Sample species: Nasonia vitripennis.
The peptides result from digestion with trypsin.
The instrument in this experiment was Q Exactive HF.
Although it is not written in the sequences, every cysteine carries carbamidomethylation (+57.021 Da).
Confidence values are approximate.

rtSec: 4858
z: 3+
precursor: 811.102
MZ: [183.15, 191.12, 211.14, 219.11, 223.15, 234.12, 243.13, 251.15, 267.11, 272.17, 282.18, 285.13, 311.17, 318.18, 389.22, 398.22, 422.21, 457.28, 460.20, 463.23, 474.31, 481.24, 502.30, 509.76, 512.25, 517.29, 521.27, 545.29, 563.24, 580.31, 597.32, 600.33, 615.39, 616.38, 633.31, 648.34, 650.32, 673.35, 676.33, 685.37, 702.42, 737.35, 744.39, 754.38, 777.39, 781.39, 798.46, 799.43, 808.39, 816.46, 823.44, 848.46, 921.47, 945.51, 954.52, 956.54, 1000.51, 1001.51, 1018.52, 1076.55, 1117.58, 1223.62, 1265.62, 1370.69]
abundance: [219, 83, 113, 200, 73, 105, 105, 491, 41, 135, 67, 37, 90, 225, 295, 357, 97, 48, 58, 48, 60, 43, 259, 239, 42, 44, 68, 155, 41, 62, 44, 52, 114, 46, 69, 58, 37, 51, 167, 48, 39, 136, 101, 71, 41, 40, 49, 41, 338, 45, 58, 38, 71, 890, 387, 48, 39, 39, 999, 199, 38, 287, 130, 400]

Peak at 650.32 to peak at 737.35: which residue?
The observed gap, 87.03, agrees with the residue mass of serine (S), 87.03.

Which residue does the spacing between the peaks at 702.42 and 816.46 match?
The distance between the peaks is 114.04, which fits the residue mass of asparagine (N), 114.04.

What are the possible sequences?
{"AFVAIISNPVNSTVPIASEVM[Oxidation]QK": "99%"}

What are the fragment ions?
y3 422.21 | y4 521.27 | y5 650.32 | y6 737.35 | y7 808.39 | y8 921.47 | y9 1018.52 | y9++ 509.76 | y10 1117.58 | b2 219.11 | b3 318.18 | b4 389.22 | b5 502.30 | b6 615.39 | b7 702.42 | b8 816.46 | y4-CH4SO 457.28 | y6-CH4SO 673.35 | y7-CH4SO 744.39 | y9-CH4SO 954.52 | y9-H2O 1000.51 | b8-H2O 798.46 | b8-NH3 799.43 | a2 191.12 | a5 474.31 | PIA internal 282.18 | NPV internal 311.17 | PIASEV internal 597.32 | y9-H2O 13C 1001.51

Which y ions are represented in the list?
y3, y4, y5, y6, y7, y8, y9 and y10.

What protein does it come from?
Malate dehydrogenase (A0A7M7Q803), residues 138 to 160.